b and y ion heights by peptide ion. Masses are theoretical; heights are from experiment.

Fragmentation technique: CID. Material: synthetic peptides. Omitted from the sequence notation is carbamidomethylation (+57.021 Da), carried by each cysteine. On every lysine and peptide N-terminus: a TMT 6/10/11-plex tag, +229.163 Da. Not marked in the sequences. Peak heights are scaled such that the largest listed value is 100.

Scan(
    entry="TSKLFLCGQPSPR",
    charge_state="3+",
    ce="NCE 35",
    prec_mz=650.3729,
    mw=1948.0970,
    data=[(272.1717, 4, "y2"), (331.2179, 4, "b1"), (359.2037, 1, "y3"), (388.2575, 13, "b3++"), (418.2499, 3, "b2"), (444.7996, 29, "b4++"), (456.2565, 21, "y4"), (457.7293, 4, "y8++"), (518.3338, 62, "b5++"), (574.8758, 53, "b6++"), (584.3151, 3, "y5"), (654.8911, 7, "b7++"), (683.4019, 16, "b8++"), (747.4312, 100, "b9++"), (766.4344, 6, "y11++"), (775.5078, 1, "b3"), (795.9575, 3, "b10++"), (801.3672, 26, "y7"), (809.9505, 29, "y12++"), (839.4736, 25, "b11++"), (888.5919, 22, "b4"), (914.4512, 18, "y8"), (1035.6603, 3, "b5"), (1061.5197, 13, "y9"), (1148.7444, 3, "b6"), (1174.6038, 4, "y10")]
)

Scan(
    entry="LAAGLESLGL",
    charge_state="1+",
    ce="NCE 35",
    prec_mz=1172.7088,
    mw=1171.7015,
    data=[(343.2543, 5, "b1"), (414.2914, 15, "b2"), (485.3285, 22, "b3"), (542.3500, 30, "b4"), (655.4340, 42, "b5"), (759.4247, 1, "y8"), (784.4766, 100, "b6"), (830.4618, 3, "y9"), (871.5087, 94, "b7"), (984.5927, 82, "b8"), (1041.6141, 72, "b9")]
)

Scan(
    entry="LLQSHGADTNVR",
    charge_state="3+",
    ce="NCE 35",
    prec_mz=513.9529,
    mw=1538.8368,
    data=[(175.1190, 5, "y1"), (274.1874, 2, "y2"), (343.2543, 9, "b1"), (388.2303, 2, "y3"), (404.7476, 30, "b5++"), (433.2583, 44, "b6++"), (435.2148, 41, "y8++"), (456.3383, 14, "b2"), (468.7769, 23, "b7++"), (478.7309, 10, "y9++"), (489.2780, 37, "y4"), (526.2903, 41, "b8++"), (542.7601, 8, "y10++"), (576.8141, 2, "b9++"), (584.3969, 33, "b3"), (599.3022, 6, "y11++"), (604.3049, 20, "y5"), (633.8356, 16, "b10++"), (671.4290, 46, "b4"), (675.3420, 22, "y6"), (683.3698, 15, "b11++"), (732.3635, 100, "y7"), (869.4224, 5, "y8"), (956.4544, 2, "y9")]
)

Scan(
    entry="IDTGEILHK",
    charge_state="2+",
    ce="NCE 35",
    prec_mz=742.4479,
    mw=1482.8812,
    data=[(343.2543, 21, "b1"), (370.2550, 1, "y4++"), (376.2757, 70, "y1"), (458.2812, 100, "b2"), (513.3347, 85, "y2"), (559.3289, 13, "b3"), (571.3243, 7, "y8++"), (616.3503, 18, "b4"), (626.4187, 49, "y3"), (745.3929, 22, "b5"), (858.4770, 65, "b6"), (868.5453, 9, "y5"), (925.5668, 25, "y6"), (971.5611, 75, "b7"), (1026.6145, 93, "y7"), (1108.6200, 38, "b8"), (1141.6415, 43, "y8")]
)

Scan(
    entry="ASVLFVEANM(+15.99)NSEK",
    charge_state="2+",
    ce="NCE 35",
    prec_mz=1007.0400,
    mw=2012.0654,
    data=[(301.2073, 2, "b1"), (376.2757, 6, "y1"), (388.2393, 5, "b2"), (487.3078, 11, "b3"), (505.3183, 2, "y2"), (592.3503, 3, "y3"), (600.3918, 18, "b4"), (706.3933, 5, "y4"), (747.4603, 20, "b5"), (846.5287, 18, "b6"), (853.4287, 2, "y5"), (967.4716, 22, "y6"), (975.5712, 100, "b7"), (1038.5087, 9, "y7"), (1046.6084, 9, "b8"), (1160.6512, 4, "b9"), (1167.5513, 12, "y8"), (1266.6198, 7, "y9"), (1307.6866, 1, "b10"), (1413.6881, 8, "y10"), (1421.7296, 1, "b11"), (1508.7616, 1, "b12"), (1526.7722, 5, "y11"), (1637.8042, 2, "b13"), (1712.8727, 1, "y13")]
)

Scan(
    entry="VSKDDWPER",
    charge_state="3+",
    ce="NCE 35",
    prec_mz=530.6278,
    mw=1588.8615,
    data=[(175.1190, 4, "y1"), (329.2386, 1, "b1"), (387.2679, 1, "b3++"), (401.2143, 1, "y3"), (444.7814, 19, "b4++"), (502.2949, 100, "b5++"), (587.2936, 38, "y4"), (587.8063, 12, "y7++"), (595.3345, 9, "b6++"), (631.3223, 3, "y8++"), (643.8609, 1, "b7++"), (702.3206, 5, "y5"), (708.3822, 13, "b8++")]
)